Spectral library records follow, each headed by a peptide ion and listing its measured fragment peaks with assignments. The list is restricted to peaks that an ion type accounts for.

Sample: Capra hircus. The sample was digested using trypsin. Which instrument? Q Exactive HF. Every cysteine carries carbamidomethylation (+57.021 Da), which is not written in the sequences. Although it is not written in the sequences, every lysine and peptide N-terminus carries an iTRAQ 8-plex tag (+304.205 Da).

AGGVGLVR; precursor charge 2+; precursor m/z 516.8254
112.09 <16> [Imm-R-17]
158.09 <24> [y1-17]
175.12 <100> [y1]
257.16 <28> [y2-17]
274.19 <9> [y2]
376.25 <35> [b1]
427.27 <24> [y4-17]
444.29 <15> [y4]
490.29 <20> [b3]
589.36 <12> [b4]
600.39 <14> [y6]
646.38 <51> [b5]
657.40 <38> [y7]
731.47 <13> [a6]
759.47 <18> [b6]
Reliability: 95%

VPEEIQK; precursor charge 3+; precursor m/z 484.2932
101.07 <11> [Imm-Q]
102.05 <14> [Imm-E]
281.68 <3> [y2-17(2+)]
305.21 <23> [cleaved tag]
338.13 <2> [internal PEE-18]
356.15 <19> [internal PEE]
376.28 <12> [a1]
404.28 <100> [b1]
451.31 <32> [y1]
561.36 <6> [y2-18]
562.35 <20> [y2-17]
579.37 <9> [y2]
602.37 <2> [a3]
630.37 <10> [b3]
692.46 <3> [y3]
731.42 <2> [a4]
759.41 <12> [b4]
Reliability: 98%

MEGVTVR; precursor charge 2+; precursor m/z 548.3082
104.05 <12> [Imm-M]
112.09 <11> [Imm-R-17]
158.09 <25> [y1-17]
175.12 <100> [y1]
240.13 <10> [internal GVT-18]
257.16 <17> [y2-17]
258.14 <9> [internal GVT]
274.19 <12> [y2]
358.21 <16> [y3-17]
375.24 <11> [y3]
408.25 <7> [a1]
436.25 <35> [b1]
531.32 <59> [y5]
565.29 <18> [b2]
622.31 <45> [b3]
642.36 <11> [y6-18]
660.37 <34> [y6]
693.39 <15> [a4]
721.38 <24> [b4]
804.42 <15> [b5-18]
822.43 <12> [b5]
Reliability: 98%